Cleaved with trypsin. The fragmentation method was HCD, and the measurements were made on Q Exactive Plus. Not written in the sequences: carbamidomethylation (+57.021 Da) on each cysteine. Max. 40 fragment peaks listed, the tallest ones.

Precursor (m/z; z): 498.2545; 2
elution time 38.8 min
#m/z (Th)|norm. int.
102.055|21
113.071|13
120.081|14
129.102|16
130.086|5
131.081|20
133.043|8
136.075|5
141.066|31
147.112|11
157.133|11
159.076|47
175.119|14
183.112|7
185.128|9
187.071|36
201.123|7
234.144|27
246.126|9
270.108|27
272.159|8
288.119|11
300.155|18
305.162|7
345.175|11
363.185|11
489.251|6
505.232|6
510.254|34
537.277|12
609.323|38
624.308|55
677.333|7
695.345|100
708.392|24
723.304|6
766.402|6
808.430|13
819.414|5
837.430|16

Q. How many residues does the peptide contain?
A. Peptide length = 9 residues.

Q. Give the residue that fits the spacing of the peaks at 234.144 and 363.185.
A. The spacing comes out at 129.041. That corresponds to glutamate (E), residue mass 129.043.

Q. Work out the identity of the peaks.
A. 102.055 [E immonium]; 120.081 [F immonium]; 129.102 [y1-H2O]; 130.086 [y1-NH3]; 131.081 [a2]; 141.066 [b2-H2O]; 147.112 [y1]; 159.076 [b2]; 234.144 [y2]; 270.108 [b3-H2O]; 288.119 [b3]; 305.162 [y5 2+]; 345.175 [y3-H2O]; 363.185 [y3]; 489.251 [precursor-H2O 2+]; 510.254 [y4]; 609.323 [y5]; 708.392 [y6]; 819.414 [y7-H2O]; 837.430 [y7]

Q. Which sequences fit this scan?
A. GTEVVFESK
Est. probability: 0.99
Alternatives: nothing close

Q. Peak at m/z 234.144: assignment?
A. That peak, m/z 234.144, is y2: the last 2 residues (SK), charge 1+.

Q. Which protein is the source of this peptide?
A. Ketol-acid reductoisomerase, chloroplastic (Mp_1g12950, A0AAF6APK1), residues 84 to 92.

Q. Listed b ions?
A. b2 and b3.